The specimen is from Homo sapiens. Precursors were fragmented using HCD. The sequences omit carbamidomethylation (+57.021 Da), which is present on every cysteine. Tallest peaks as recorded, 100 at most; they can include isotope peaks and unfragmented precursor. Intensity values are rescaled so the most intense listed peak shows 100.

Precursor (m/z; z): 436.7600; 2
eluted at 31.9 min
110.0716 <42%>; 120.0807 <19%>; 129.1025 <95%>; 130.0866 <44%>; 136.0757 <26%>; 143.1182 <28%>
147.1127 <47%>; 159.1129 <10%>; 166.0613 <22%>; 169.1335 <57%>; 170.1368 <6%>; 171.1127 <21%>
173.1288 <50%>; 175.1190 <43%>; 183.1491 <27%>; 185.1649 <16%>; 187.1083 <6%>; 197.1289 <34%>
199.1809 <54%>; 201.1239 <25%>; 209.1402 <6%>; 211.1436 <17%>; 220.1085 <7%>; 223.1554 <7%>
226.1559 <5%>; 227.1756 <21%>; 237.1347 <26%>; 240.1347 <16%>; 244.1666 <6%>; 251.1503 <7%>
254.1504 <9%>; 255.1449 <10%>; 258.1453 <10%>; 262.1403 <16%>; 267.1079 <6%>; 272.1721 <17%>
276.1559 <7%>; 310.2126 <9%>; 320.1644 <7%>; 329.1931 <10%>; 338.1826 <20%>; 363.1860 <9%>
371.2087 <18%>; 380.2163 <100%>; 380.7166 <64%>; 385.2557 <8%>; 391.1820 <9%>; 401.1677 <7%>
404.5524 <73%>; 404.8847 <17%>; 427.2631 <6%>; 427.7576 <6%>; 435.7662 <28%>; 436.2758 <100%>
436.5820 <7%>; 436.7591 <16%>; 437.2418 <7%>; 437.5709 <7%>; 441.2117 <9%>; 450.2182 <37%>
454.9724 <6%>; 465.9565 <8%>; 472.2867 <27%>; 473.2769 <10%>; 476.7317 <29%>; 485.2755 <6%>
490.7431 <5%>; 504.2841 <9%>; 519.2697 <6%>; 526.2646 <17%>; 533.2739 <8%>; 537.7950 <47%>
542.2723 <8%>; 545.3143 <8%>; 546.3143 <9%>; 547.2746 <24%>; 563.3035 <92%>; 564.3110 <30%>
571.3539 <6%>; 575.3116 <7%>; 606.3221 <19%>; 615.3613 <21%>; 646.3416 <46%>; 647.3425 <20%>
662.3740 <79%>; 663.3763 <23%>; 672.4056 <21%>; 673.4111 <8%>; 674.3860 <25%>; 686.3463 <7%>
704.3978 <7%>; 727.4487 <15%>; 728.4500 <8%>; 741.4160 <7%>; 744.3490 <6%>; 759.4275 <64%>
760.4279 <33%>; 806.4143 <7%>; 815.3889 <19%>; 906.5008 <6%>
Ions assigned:
129.1025	y1-H2O+
130.0866	y1-NH3+
147.1127	y1+
183.1491	a2+
211.1436	b2+
262.1403	y2+
310.2126	b3+
363.1860	y3+
371.2087	y7-H2O++
380.2163	y7++
380.7166	y7++ iso1
427.7576	precursor-H2O++
436.7591	precursor++
450.2182	y4+
563.3035	y5+
564.3110	y5+ iso1
662.3740	y6+
663.3763	y6+ iso1
741.4160	y7-H2O+
759.4275	y7+
760.4279	y7+ iso1
Call: LPVLSTDK
Match confidence: 0.99
Lower-ranked matches: nothing close
Modified residues: none
Formula: C39H69N9O13
Calculated monoisotopic mass: 871.5015 Da
Error: +4.5 ppm
Matched intensity: 37%
Bonds covered: 7 of 7
Species: Homo sapiens
Residues whose order the peaks leave open: none